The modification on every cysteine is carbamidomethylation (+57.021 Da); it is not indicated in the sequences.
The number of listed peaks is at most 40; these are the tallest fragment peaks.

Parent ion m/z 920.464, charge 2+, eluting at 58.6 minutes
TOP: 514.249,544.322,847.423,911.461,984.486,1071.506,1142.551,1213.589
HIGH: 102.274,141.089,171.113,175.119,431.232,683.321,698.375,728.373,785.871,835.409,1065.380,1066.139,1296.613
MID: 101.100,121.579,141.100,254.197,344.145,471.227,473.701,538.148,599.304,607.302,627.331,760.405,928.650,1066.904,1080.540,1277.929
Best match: AVVDELAASHSTDLQQR
Confidence in the match: 99%
Next best: none close
Explained intensity: 75%
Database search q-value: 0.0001
Precursor neutral mass: 1838.913 Da
Labelled peaks:
171.113  b2
175.119  y1
344.145  int. VDE
431.232  y3
514.249  b5
544.322  y4
607.302  y11^2
627.331  b6
698.375  b7
728.373  y13^2
760.405  y6
785.871  y14^2
835.409  y15^2
847.423  y7
911.461  precursor-H2O^2
984.486  y8
1071.506  y9
1080.540  b11
1142.551  y10
1213.589  y11
1296.613  b13

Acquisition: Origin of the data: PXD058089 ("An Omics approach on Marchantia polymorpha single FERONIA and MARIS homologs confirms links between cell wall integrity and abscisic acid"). This one is from Marchantia polymorpha. Protein digestion was performed with trypsin. Spectra were acquired by HCD fragmentation; the instrument was Q Exactive Plus.